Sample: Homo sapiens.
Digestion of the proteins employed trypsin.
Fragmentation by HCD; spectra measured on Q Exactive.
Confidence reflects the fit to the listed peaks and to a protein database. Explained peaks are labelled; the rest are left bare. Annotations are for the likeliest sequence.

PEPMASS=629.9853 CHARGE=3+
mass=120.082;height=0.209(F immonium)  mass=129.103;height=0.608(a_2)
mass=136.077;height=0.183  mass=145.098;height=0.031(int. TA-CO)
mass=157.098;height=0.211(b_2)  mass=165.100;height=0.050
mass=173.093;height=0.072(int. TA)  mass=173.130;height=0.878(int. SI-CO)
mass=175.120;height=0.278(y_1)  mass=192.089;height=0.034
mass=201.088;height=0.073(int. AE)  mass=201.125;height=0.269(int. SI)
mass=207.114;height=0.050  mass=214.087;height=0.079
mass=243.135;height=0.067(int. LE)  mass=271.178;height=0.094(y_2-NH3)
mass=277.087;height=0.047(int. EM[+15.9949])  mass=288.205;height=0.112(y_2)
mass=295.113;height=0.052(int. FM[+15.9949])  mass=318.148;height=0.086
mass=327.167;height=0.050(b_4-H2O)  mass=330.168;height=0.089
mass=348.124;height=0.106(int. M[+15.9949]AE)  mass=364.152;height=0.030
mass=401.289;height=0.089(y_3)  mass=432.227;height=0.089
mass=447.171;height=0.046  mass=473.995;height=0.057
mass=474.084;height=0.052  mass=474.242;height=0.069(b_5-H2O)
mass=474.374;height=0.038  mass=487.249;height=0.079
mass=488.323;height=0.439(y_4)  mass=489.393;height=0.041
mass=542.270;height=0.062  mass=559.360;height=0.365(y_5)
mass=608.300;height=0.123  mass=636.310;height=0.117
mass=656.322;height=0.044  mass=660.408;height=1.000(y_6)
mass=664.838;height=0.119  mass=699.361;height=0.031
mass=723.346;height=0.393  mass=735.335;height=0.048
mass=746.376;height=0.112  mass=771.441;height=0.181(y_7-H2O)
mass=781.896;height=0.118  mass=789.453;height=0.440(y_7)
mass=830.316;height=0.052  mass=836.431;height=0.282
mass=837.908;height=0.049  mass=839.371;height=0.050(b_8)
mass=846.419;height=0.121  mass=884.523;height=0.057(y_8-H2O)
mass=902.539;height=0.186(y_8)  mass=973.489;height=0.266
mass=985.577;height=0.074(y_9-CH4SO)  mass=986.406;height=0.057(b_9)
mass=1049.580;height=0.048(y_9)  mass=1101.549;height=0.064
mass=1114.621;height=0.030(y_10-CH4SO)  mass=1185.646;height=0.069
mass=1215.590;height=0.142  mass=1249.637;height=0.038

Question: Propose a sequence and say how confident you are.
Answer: GVSTFM[+15.9949]AEM[+15.9949]LETASILR
Match confidence: secure, 99%

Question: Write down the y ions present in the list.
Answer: y1, y2, y3, y4, y5, y6, y7, y8 and y9.

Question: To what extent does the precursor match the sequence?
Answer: The theoretical m/z is 629.9779, which gives an error of +11.8 ppm.

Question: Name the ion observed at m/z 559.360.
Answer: For m/z 559.360, the assignment is y_5: the last 5 residues (ASILR), charge 1+.

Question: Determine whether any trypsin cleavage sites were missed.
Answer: Count: 0.